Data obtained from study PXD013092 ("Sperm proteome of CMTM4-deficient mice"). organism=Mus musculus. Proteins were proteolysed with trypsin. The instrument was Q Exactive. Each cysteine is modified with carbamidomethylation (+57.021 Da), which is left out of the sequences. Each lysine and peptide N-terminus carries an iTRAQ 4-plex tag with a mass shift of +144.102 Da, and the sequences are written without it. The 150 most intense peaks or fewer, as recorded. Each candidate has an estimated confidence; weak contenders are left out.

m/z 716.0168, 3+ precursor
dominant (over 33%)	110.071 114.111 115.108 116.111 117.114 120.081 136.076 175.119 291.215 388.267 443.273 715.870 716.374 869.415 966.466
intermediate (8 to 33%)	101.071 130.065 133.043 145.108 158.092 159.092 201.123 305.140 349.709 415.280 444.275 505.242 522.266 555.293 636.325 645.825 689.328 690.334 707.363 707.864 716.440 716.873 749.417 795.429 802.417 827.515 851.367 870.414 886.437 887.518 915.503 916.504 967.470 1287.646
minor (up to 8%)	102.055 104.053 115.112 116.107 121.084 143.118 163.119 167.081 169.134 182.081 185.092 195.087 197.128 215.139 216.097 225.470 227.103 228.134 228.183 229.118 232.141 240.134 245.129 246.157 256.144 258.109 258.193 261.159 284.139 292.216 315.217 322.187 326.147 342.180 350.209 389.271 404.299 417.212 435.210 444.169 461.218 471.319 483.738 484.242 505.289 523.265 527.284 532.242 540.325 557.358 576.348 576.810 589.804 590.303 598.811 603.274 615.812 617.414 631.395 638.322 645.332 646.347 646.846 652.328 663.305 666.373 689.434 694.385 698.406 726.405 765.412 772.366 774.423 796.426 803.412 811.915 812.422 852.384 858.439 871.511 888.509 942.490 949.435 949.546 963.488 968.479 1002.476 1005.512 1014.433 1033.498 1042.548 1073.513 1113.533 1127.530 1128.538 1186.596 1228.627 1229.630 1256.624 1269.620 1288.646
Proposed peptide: IGQPWCFFPPSYPSYR
Certainty: near certain
Modified residues: only the fixed ones
Formula: C101[13C]3H140N23[15N]O24S
Theoretical neutral mass: 2145.0264 Da
Mass error: +1.0 ppm
Intensity explained: 46%
Bonds covered: 12 of 15
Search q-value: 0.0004
Protein match: Lysosomal alpha-glucosidase (Gaa, P70699)
Measured neutral mass: 2145.029 Da
Specificity: one end was not made by the enzyme
Residues the ladder does not order: S11-Y12, P13-Y15
Annotated peaks: immonium Q at 101.071; reporter ion at 114.111; reporter ion at 115.108; reporter ion at 115.112; reporter ion at 116.107; reporter ion at 116.111; reporter ion at 117.114; immonium F at 120.081; immonium F iso1 at 121.084; immonium C(cam) at 133.043; immonium Y at 136.076; tag ion at 145.108; y1-NH3 at 158.092; immonium W at 159.092; y1 at 175.119; b1 at 258.193; b2 at 315.217; FPP internal at 342.180; a3 at 415.280; y7 2+ at 435.210; b3 at 443.273; PWC internal at 444.169; b3 iso1 at 444.275; y8 2+ at 483.738; y8 2+ iso1 at 484.242; y4-NH3 at 505.242; y4 at 522.266; y4 iso1 at 523.265; PSYPS internal at 532.242; b4 at 540.325; a5 at 698.406; b5 at 726.405; y6 at 772.366; y13 2+ at 852.384; a6 at 858.439; y7 at 869.415; y7 iso1 at 870.414; b6 at 886.437; y8-NH3 at 949.435; y8 at 966.466; y8 iso1 at 967.470; y8 iso2 at 968.479; a7 at 1005.512; b7 at 1033.498; parent 2+ at 1073.513; y9 at 1113.533